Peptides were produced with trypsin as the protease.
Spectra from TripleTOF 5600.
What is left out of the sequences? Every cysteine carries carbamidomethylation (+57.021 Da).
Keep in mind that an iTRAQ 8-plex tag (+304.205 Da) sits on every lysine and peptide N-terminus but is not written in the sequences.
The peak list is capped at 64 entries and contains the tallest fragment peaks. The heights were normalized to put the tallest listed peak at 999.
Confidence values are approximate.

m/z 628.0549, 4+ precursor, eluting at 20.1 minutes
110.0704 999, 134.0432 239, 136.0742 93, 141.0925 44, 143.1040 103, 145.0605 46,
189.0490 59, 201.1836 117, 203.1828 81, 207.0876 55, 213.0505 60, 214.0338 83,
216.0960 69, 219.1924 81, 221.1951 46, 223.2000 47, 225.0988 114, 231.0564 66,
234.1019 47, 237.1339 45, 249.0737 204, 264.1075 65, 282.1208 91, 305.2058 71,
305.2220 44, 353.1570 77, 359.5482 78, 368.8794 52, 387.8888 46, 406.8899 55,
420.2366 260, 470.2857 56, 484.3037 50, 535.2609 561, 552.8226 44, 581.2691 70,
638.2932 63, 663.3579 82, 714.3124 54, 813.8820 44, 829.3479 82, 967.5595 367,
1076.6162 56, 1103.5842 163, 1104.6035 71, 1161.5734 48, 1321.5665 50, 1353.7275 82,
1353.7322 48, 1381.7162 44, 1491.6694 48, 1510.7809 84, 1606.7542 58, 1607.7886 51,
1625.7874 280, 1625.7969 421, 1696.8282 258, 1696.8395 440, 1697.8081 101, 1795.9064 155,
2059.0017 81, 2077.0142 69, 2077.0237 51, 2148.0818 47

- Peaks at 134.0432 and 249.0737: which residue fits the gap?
  gap=115.0305; residue=aspartate (D); residue mass=115.0269

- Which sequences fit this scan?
  DDKHGGYEDAVHSGALDD - 0.99

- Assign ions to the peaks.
  110.0704 (immonium H), 134.0432 (y(1)), 136.0742 (immonium Y), 145.0605 (internal SG), 207.0876 (internal HS-H2O), 216.0960 (internal SGA), 225.0988 (internal HS), 237.1339 (internal VH), 249.0737 (y(2)), 264.1075 (internal HSG-H2O), 282.1208 (internal HSG), 353.1570 (internal HSGA), 368.8794 (b(4)³⁺), 387.8888 (b(5)³⁺), 406.8899 (b(6)³⁺), 420.2366 (b(1)), 535.2609 (b(2)), 552.8226 (b(4)²⁺), 714.3124 (y(7)), 967.5595 (b(3)), 1353.7322 (a(7)), 1381.7162 (b(7)), 1510.7809 (b(8)), 1607.7886 (b(9)-H2O), 1625.7969 (b(9)), 1696.8395 (b(10)), 1795.9064 (b(11)), 2059.0017 (b(14)-H2O), 2077.0237 (b(14)), 2148.0818 (b(15))